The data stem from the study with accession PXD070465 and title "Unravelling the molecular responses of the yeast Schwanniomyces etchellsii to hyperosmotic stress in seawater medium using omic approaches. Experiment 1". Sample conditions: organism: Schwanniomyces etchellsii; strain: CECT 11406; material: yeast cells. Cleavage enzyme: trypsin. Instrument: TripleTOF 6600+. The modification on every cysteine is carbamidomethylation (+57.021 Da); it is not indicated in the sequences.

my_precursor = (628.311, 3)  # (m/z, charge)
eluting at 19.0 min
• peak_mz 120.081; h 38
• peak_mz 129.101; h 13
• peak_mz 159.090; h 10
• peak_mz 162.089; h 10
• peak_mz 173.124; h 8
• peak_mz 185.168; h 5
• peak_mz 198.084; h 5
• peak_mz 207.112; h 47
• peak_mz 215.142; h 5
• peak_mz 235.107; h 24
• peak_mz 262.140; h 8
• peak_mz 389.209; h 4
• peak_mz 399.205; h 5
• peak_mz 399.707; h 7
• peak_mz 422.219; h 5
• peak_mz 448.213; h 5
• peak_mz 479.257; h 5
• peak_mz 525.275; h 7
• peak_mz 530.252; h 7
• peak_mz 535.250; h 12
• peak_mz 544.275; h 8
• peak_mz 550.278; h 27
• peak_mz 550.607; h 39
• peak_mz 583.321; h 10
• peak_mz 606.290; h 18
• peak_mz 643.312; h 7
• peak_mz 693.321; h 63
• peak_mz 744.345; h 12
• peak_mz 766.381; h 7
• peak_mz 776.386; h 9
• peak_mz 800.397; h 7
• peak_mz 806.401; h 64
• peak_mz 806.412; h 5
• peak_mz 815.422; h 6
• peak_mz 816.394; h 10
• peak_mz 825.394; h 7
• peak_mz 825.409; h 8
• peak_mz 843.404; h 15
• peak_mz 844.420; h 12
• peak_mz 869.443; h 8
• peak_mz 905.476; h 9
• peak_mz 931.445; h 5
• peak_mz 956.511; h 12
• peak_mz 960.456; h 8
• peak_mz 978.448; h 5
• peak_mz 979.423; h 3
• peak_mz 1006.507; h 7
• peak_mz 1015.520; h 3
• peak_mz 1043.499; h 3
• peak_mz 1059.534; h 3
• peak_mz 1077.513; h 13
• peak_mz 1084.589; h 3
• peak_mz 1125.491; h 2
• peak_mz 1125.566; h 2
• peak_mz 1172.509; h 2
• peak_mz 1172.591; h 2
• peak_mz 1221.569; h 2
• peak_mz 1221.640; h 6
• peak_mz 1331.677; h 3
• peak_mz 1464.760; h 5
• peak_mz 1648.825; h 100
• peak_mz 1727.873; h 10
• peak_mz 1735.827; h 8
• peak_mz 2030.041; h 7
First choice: FSPSDKTNTVISASWDK (prob. 99%)
Molecular formula: C83H127N21O29
Matched intensity: 65%
Measured neutral mass: 1881.911 Da
Residues the ladder does not order: D5-N8, D16-K17
Assignments:
120.081  immonium F
129.101  y1-18
159.090  immonium W
207.112  a2
235.107  b2
262.140  y2
448.213  y3
530.252  b10-18^2+
535.250  y4
550.278  y15^3+
606.290  y5
693.321  y6
776.386  y14^2+
806.401  y7
816.394  y15-17^2+
905.476  y8
960.456  b9-18
978.448  b9
1006.507  y9
1077.513  b10
1172.591  b11-18
1331.677  y12-18
1464.760  y13
1648.825  y15
1735.827  y16